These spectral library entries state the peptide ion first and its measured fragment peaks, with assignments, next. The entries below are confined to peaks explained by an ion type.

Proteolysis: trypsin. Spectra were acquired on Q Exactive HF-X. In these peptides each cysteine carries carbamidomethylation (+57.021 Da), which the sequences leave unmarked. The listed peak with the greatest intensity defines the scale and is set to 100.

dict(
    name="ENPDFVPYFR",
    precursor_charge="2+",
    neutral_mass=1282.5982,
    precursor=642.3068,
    mz=[102.05, 120.08, 136.07, 175.12, 185.09, 197.13, 213.09, 216.10, 226.08, 235.10, 244.09, 261.12, 263.10, 305.16, 360.15, 438.16, 439.15, 459.22, 485.25, 520.76, 565.28, 582.30, 681.37, 828.44, 943.46, 1040.51],
    intensity=[10, 20, 10, 19, 8, 3, 41, 6, 20, 10, 11, 4, 6, 3, 27, 11, 6, 6, 3, 6, 8, 100, 19, 30, 23, 29],
    label=["a1", "imm(F)", "imm(Y)", "y1", "internal PD-CO", "internal VP", "internal PD", "a2", "b2-H2O", "internal DF-CO", "b2", "internal PY", "internal DF", "y2-NH3", "internal PDF", "b4-H2O", "b4-NH3", "internal PDFV", "y3", "y8++", "y4-NH3", "y4", "y5", "y6", "y7", "y8"]
)
Confidence: 99%

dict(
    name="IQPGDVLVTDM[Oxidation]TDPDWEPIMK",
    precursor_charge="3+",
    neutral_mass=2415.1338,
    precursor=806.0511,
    mz=[101.07, 104.05, 129.10, 130.09, 147.11, 159.09, 173.13, 201.12, 213.08, 213.16, 225.12, 242.15, 260.14, 263.07, 270.11, 278.15, 364.12, 369.18, 463.18, 488.29, 508.24, 528.20, 581.33, 593.29, 599.32, 610.31, 617.34, 723.39, 803.40, 918.42, 1015.48, 1130.50, 1231.57],
    intensity=[11, 11, 24, 17, 24, 16, 11, 13, 18, 14, 29, 65, 10, 14, 46, 28, 23, 42, 9, 100, 21, 14, 29, 11, 12, 14, 16, 12, 24, 11, 82, 16, 13],
    label=["imm(Q)", "imm(M)", "y1-H2O", "y1-NH3", "y1", "imm(W)", "internal VT-CO", "internal VT", "internal DP", "internal VL", "b2-NH3", "b2", "y2-H2O", "internal DM[Oxidation]", "internal PGD", "y2", "internal TDM[Oxidation]", "internal PGDV", "internal VTDM[Oxidation]", "y4", "y8++", "internal PDWE", "internal PGDVLV", "b6-NH3", "y5-H2O", "b6", "y5", "b7", "y6", "y7", "y8", "y9", "y10"]
)
Confidence: 99%

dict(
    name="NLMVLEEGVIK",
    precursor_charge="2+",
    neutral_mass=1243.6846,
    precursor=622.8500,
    mz=[102.05, 104.05, 129.10, 130.09, 147.11, 200.14, 203.12, 215.14, 228.13, 231.12, 243.13, 260.20, 331.18, 342.14, 359.17, 416.28, 545.32, 674.37, 787.45, 886.52, 1017.56],
    intensity=[9, 23, 23, 12, 21, 100, 5, 8, 44, 6, 10, 13, 5, 6, 33, 11, 12, 16, 33, 32, 28],
    label=["imm(E)", "imm(M)", "y1-H2O", "y1-NH3", "y1", "a2", "internal MV-CO", "internal LE-CO", "b2", "internal MV", "internal LE", "y2", "a3", "b3-NH3", "b3", "y4", "y5", "y6", "y7", "y8", "y9"]
)
Confidence: 99%